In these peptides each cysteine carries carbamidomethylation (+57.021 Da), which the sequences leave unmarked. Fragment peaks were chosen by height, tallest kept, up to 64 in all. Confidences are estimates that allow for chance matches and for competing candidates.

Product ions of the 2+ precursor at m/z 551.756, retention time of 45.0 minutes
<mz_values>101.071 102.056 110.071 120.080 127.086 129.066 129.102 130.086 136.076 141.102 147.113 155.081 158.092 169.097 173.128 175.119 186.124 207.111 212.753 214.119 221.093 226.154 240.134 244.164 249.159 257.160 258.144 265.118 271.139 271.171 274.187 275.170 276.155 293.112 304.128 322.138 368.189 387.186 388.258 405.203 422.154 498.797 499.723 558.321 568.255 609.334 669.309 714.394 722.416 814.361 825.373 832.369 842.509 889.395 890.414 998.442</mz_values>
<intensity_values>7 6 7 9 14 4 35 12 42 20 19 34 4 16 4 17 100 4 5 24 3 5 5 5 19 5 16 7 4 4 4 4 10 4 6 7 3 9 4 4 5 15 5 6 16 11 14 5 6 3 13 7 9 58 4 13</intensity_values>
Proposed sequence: NVGYTYEEK, secure, 99%
Bonds covered: 7 of 8
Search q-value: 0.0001
Neutral mass: 1101.497 Da
Peak identities:
102.056  imm(E)
129.102  y1-H2O
130.086  y1-NH3
136.076  imm(Y)
147.113  y1
186.124  a2
214.119  b2
221.093  internal GY
258.144  y2-H2O
265.118  internal YT
271.139  b3
276.155  y2
293.112  internal YE
304.128  internal GYT-H2O
322.138  internal GYT
387.186  y3-H2O
405.203  y3
422.154  internal YEE
568.255  y4
669.309  y5
814.361  y6-H2O
832.369  y6
889.395  y7

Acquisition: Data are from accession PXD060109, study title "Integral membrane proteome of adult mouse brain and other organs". Taxonomy: Mus musculus. Experimental condition: genotype: wild type; material: spleen; extract: integral membrane fraction (carbonate-extracted); time: adult. Proteolytic enzyme: trypsin.